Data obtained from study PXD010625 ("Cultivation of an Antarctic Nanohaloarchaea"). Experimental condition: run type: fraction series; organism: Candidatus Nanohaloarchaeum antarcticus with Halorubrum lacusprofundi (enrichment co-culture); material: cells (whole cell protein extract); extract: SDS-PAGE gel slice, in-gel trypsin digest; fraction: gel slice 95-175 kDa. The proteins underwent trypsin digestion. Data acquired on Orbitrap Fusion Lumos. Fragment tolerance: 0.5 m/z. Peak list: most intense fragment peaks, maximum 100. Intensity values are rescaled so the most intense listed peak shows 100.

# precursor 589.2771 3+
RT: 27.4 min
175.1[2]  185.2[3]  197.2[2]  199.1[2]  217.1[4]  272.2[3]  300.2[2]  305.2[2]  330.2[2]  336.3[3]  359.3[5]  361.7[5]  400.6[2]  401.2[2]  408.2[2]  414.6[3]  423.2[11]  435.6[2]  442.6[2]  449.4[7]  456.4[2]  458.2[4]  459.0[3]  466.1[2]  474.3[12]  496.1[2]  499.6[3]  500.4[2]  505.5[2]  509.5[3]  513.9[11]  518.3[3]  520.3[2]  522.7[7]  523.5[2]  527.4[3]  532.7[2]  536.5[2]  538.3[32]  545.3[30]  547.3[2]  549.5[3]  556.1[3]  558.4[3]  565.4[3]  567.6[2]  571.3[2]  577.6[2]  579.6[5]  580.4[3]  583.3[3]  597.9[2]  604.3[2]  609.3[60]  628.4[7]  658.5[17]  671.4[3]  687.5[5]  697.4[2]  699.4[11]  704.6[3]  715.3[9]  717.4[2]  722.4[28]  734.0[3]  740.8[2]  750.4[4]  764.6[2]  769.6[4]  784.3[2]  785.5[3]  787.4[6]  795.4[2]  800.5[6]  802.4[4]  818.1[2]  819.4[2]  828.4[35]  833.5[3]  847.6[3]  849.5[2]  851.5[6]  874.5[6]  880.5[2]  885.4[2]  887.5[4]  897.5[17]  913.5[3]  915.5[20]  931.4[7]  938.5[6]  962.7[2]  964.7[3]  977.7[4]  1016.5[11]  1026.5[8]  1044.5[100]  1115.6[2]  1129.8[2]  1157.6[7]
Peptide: IWRGDAESELADTM[+15.9949]R
Certainty: almost certain
Modified residues: oxidation on M14
Calculated mass: 1764.8101 Da
Error: -0.4 ppm
Bonds covered: 10 of 14
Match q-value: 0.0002
Measured neutral mass: 1764.809 Da
Residues the ladder does not order: I1-W2, G4-D5, T13-R15
Annotation: b(9) 1044.5, y(5) 609.3, b(7) 828.4, y(4) 538.3, y(6) 722.4, b(8) 915.5, b(8)-18 897.5, b(6) 699.4, b(9)-18^2 513.9, a(9) 1016.5, y(3) 423.2, b(9)-18 1026.5, b(5) 628.4, b(10) 1157.6, y(8) 938.5, y(7) 851.5, y(13)^2 734.0, b(3) 456.4, y(4)-18 520.3, b(2) 300.2